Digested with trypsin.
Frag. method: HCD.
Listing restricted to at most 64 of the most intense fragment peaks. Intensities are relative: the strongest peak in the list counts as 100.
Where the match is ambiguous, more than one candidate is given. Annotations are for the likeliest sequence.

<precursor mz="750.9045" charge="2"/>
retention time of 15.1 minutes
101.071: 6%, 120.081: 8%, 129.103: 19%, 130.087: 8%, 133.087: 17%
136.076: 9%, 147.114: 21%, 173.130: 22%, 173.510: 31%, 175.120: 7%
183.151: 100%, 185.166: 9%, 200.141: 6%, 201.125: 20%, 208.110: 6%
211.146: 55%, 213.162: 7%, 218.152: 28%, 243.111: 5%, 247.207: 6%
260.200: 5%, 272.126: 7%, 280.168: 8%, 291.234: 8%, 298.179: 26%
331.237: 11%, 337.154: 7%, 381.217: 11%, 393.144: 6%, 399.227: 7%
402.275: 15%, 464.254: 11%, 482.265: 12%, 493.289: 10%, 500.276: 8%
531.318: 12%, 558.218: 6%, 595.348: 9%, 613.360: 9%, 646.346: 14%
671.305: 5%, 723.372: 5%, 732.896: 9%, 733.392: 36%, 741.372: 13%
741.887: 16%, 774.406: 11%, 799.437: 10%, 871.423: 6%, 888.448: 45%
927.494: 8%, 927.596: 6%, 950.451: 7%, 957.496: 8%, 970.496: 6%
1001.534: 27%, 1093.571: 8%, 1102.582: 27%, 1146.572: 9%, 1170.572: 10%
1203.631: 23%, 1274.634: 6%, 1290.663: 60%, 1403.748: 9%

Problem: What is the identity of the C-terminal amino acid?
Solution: Lysine (K).

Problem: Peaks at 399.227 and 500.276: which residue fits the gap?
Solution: Gap 101.049: threonine (T), residue mass 101.048.

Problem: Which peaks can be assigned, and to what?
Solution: 147.114 (y(1)) | 218.152 (y(2)) | 331.237 (y(3)) | 402.275 (y(4)) | 531.318 (y(5)) | 646.346 (y(6)) | 774.406 (y(7)) | 888.448 (y(8)) | 1001.534 (y(9)) | 1102.582 (y(10)) | 1203.631 (y(11)) | 1290.663 (y(12)) | 1403.748 (y(13)) | 211.146 (b(2)) | 298.179 (b(3)) | 399.227 (b(4)) | 500.276 (b(5)) | 613.360 (b(6)) | 970.496 (b(9)) | 1170.572 (b(11)) | 129.103 (y(1)-H2O) | 130.087 (y(1)-NH3) | 200.141 (y(2)-H2O) | 201.125 (y(2)-NH3) | 871.423 (y(8)-NH3) | 280.168 (b(3)-H2O) | 381.217 (b(4)-H2O) | 482.265 (b(5)-H2O) | 595.348 (b(6)-H2O) | 183.151 (a(2)) | 243.111 (internal NQ) | 101.071 (imm(Q))

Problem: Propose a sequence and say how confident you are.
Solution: {"PLSTTLNQDEAIAK": 0.99}